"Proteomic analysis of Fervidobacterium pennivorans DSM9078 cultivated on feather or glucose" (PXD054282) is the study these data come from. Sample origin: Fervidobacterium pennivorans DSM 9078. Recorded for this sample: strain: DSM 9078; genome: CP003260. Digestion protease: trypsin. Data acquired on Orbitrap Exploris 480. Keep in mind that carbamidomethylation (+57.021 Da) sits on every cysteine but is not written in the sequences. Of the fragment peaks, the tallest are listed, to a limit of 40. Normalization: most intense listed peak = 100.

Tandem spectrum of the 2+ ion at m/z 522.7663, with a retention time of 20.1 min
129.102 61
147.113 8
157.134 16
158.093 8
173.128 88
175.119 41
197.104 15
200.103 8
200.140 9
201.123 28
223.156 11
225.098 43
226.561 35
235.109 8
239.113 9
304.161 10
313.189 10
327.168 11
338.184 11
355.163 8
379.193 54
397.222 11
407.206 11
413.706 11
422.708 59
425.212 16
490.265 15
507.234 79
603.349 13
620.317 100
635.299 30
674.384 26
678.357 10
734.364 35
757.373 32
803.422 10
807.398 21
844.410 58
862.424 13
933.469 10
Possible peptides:
1. SLSHISNMR (confidence 0.99)
Chemical formula: C42H73N15O14S | Monoisotopic mass: 1043.5182 Da | Precursor error: -0.2 ppm | Protein's organism: Fervidobacterium pennivorans | Precursor neutral mass: 1043.518 Da | Stretches of unproven order: S1-L2, S6-M8
Assigned peaks:
mz,ion
175.119,y1
507.234,y4
620.317,y5
757.373,y6
379.193,y6(2+)
844.410,y7
422.708,y7(2+)
201.123,b2
425.212,b4
158.093,y1-NH3
413.706,y7-H2O(2+)
407.206,b4-H2O
304.161,b6-H2O(2+)
173.128,a2
397.222,a4
197.104,int(SH-CO)
225.098,int(SH)
338.184,int(LSH)